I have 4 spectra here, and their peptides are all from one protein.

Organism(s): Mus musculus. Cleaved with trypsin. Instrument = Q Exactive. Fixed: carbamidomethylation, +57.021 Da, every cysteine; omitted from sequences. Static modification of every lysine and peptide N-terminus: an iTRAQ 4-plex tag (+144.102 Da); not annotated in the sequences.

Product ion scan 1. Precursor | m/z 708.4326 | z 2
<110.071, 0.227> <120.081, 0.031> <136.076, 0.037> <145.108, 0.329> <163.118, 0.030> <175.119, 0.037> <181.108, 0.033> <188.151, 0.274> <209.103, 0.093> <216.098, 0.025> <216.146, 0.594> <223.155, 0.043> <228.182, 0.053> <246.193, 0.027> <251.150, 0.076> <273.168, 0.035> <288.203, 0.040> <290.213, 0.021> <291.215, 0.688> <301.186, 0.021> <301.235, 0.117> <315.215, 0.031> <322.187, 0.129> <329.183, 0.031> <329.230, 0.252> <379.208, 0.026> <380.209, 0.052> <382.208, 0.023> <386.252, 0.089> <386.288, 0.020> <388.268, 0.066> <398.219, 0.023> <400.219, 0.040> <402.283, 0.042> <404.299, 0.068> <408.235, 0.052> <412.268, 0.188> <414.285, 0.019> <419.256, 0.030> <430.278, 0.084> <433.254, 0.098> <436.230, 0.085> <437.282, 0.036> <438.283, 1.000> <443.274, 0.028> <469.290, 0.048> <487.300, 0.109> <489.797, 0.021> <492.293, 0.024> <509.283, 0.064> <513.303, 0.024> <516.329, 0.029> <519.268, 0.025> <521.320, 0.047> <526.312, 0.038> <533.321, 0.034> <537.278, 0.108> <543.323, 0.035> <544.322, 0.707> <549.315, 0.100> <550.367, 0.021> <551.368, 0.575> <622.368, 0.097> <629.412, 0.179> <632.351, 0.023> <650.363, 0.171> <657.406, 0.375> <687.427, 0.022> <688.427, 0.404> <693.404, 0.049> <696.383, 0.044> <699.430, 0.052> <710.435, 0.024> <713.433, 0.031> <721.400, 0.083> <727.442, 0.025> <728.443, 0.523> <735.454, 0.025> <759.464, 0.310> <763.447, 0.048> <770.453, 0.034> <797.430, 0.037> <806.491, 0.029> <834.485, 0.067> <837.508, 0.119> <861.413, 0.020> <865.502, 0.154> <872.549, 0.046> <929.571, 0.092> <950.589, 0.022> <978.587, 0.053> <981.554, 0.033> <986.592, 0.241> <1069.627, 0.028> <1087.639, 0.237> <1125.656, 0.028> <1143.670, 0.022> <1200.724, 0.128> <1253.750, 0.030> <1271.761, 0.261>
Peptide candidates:
1) ALTGGIAHLFK 99%
Marked peaks: imm H 110.071; imm F 120.081; intact tag 145.108; internal AH-CO 181.108; a1 188.151; internal AH 209.103; internal TGG 216.098; b1 216.146; internal HL-CO 223.155; internal HL 251.150; y1 291.215; a2 301.235; internal IAH 322.187; internal LTGG 329.183; b2 329.230; internal GIAH 379.208; internal HLF 398.219; a3 402.283; b3-H2O 412.268; b3 430.278; b8++ 433.254; y2 438.283; b4-H2O 469.290; b4 487.300; b9++ 489.797; a5 516.329; b5-H2O 526.312; b5 544.322; y3 551.368; a6 629.412; b6 657.406; y4 688.427; precursor-H2O++ 699.430; b7-H2O 710.435; b7 728.443; y5 759.464; a8 837.508; b8 865.502; y6 872.549; y7 929.571; a9 950.589; b9 978.587; y8 986.592; y9-H2O 1069.627; y9 1087.639; b10 1125.656; y10 1200.724

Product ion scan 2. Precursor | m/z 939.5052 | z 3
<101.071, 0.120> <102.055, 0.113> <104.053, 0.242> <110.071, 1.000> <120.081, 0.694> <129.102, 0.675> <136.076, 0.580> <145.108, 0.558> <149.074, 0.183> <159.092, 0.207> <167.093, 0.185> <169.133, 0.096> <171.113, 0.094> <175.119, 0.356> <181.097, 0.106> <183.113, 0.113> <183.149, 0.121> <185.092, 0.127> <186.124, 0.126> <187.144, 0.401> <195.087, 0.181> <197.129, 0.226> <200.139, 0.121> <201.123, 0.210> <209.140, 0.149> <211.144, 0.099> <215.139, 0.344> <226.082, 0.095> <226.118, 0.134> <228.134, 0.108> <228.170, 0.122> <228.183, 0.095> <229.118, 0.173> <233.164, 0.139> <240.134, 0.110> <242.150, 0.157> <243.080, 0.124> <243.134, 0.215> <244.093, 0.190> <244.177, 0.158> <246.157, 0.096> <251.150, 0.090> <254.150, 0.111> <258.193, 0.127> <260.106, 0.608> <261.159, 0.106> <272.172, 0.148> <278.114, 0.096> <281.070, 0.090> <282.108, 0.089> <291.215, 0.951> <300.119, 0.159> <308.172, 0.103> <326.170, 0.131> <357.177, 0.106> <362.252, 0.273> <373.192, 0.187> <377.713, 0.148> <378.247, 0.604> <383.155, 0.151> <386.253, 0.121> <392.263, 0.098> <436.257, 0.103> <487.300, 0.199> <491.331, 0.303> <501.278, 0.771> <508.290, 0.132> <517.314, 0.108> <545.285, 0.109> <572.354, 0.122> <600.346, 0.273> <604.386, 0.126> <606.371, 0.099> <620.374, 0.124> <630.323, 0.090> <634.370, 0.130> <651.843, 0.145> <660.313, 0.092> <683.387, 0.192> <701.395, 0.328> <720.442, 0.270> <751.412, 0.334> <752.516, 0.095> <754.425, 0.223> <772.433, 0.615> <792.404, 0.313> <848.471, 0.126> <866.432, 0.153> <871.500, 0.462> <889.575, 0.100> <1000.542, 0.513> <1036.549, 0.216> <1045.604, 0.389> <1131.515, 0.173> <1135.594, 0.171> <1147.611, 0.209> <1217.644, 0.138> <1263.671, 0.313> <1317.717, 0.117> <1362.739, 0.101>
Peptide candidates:
1) LGADVTAVEFLGHVGGIGIDMEISK 99%
Marked peaks: imm E 102.055; imm M 104.053; imm H 110.071; imm F 120.081; intact tag 145.108; internal GH-CO 167.093; internal AV 171.113; internal VT-H2O 183.113; internal GH 195.087; internal VT 201.123; internal EI-CO 215.139; internal GGI 228.134; internal VE 229.118; internal FL-CO 233.164; internal EI 243.134; internal GAD 244.093; b1 258.193; internal FL 261.159; y1 291.215; internal LGH 308.172; y2 378.247; b3 386.253; y3 491.331; b4 501.278; a5 572.354; b5 600.346; y4 620.374; b6-H2O 683.387; b6 701.395; y5 751.412; b7-H2O 754.425; b7 772.433; b8 871.500; b9 1000.542; y8 1036.549; b10 1147.611; y11 1263.671; b12 1317.717; y12 1362.739

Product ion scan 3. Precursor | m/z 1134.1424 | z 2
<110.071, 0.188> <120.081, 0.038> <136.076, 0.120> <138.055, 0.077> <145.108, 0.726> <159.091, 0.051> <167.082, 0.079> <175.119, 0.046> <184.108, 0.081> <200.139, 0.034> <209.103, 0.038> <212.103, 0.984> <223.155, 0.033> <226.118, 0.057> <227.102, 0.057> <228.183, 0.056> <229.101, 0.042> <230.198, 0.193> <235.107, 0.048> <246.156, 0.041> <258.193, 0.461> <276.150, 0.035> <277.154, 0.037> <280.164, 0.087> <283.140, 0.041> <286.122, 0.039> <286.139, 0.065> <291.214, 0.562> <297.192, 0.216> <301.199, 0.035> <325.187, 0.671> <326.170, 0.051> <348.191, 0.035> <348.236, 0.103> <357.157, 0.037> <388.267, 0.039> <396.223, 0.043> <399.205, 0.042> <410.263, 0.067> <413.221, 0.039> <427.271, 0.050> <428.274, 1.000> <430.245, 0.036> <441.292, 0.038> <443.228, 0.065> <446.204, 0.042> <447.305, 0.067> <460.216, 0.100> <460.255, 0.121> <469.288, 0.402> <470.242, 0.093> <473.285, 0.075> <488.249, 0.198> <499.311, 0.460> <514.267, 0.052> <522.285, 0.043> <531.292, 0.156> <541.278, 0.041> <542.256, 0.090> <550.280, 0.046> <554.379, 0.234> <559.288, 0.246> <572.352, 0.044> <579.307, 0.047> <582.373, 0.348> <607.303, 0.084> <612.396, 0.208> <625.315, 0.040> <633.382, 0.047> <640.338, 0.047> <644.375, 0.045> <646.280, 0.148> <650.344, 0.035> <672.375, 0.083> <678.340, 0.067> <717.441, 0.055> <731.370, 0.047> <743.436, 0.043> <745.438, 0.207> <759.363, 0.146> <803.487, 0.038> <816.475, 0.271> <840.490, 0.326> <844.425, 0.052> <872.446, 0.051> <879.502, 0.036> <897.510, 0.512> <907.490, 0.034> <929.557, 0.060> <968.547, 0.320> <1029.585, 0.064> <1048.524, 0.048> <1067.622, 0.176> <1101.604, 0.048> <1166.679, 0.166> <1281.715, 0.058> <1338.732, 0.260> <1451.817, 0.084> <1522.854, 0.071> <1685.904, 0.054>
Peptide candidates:
1) IPNIYAIGDVVAGPMLAHK 99%
Marked peaks: imm H 110.071; imm Y 136.076; intact tag 145.108; internal PN-CO 184.108; internal AH 209.103; internal PN 212.103; internal AGP 226.118; internal PM 229.101; a1 230.198; internal YA 235.107; b1 258.193; internal IY 277.154; internal GPM 286.122; internal IGD 286.139; y1 291.214; internal PNI 325.187; internal IYA 348.191; internal AGPM 357.157; internal GPML 399.205; y2-H2O 410.263; internal PMLA 413.221; y2 428.274; a3 441.292; b3 469.288; internal PNIY 488.249; y3 499.311; internal PMLAH 550.280; a4 554.379; internal PNIYA 559.288; b4 582.373; y4 612.396; internal PNIYAI 672.375; a5 717.441; y5 743.436; b5 745.438; b6 816.475; y6 840.490; y7 897.510; b7 929.557; y8 968.547; y9 1067.622; b9 1101.604; y10 1166.679; y11 1281.715; y12 1338.732; y13 1451.817; y14 1522.854; y15 1685.904

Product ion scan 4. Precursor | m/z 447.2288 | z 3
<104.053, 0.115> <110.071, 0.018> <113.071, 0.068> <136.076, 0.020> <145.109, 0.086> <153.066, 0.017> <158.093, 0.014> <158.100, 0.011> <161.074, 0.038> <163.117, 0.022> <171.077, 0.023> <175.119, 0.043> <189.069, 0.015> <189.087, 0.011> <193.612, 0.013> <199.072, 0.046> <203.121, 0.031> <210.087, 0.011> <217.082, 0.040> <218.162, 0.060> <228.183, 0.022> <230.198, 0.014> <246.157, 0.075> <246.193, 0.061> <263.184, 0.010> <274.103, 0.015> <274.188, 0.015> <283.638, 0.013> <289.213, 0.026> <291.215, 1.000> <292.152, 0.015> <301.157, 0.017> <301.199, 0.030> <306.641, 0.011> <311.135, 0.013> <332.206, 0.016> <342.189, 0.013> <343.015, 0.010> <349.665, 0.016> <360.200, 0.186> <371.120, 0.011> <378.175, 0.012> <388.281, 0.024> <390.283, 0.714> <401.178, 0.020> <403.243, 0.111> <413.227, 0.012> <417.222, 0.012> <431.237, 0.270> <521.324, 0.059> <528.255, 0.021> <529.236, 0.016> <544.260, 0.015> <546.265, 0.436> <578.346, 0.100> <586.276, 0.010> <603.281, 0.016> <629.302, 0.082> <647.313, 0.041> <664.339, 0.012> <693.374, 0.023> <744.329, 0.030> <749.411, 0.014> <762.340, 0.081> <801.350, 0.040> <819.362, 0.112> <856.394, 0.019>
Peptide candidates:
1) TNADTDGMVK 99%
Marked peaks: imm M 104.053; intact tag 145.109; internal GM-CO 161.074; internal GM 189.069; internal DT-CO 189.087; internal DT-H2O 199.072; internal DT 217.082; a1 218.162; b1 246.157; internal TDG 274.103; y1-NH3 274.188; y1 291.215; a2 332.206; b2-H2O 342.189; b2 360.200; y2 390.283; a3 403.243; b3-H2O 413.227; b3 431.237; y3 521.324; b4-H2O 528.255; b4-NH3 529.236; b4 546.265; y4 578.346; b5-H2O 629.302; b5 647.313; y5 693.374; b6-H2O 744.329; b6 762.340; b7-H2O 801.350; b7 819.362

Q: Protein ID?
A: Dihydrolipoyl dehydrogenase, mitochondrial (Dld, O08749).

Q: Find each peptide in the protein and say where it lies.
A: ALTGGIAHLFK (133-143), LGADVTAVEFLGHVGGIGIDMEISK (235-259), IPNIYAIGDVVAGPMLAHK (347-365), TNADTDGMVK (431-440).

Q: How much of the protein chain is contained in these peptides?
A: Residues covered: 65; residues in the protein: 509; coverage: 13%.